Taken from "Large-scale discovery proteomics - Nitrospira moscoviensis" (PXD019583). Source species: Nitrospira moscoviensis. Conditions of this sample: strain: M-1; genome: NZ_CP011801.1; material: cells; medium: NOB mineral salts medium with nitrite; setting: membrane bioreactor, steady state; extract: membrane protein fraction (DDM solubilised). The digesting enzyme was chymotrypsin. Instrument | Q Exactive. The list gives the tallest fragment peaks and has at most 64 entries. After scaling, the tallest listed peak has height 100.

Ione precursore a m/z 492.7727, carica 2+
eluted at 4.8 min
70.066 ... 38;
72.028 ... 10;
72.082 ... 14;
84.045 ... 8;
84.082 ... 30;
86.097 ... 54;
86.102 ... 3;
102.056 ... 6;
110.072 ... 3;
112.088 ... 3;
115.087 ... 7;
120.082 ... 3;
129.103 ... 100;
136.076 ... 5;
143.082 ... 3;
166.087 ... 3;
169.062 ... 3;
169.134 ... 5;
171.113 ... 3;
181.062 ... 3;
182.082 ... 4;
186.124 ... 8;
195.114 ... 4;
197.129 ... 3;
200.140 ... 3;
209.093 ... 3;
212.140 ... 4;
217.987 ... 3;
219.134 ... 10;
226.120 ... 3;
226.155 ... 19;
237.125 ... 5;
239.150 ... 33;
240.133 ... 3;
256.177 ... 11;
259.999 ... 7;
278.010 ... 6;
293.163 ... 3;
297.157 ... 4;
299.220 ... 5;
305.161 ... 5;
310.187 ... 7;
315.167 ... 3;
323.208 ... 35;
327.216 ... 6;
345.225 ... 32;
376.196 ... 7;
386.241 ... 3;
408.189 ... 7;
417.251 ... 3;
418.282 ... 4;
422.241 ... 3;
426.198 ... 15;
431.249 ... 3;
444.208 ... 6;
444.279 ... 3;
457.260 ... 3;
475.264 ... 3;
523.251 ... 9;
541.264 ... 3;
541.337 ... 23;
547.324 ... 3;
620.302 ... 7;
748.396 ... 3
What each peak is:
  219.134 y2
  444.279 y4
  541.337 y5
  315.167 b3
  444.208 b4
  541.264 b5
  169.062 b2-H2O
  297.157 b3-H2O
  426.198 b4-H2O
  523.251 b5-H2O
  620.302 b6-H2O
  748.396 b7-H2O
  431.249 b8-H2O++
  102.056 a1
  323.208 internal PPK
  70.066 imm P
  84.045 imm E-H2O
  84.082 imm K-NH3
  86.097 imm L/I
Proposed peptide: EGKEPPKIS
Confidence in the match: near certain
Other candidates: none found
Modified residues: none
Molecular formula: C43H73N11O15
Error: +2.1 ppm
Bonds covered: 4 of 8
Protein match: Putative dihem cytochrome c (NITMOv2_3642, A0A0K2GGR8)
Position in protein: 429-437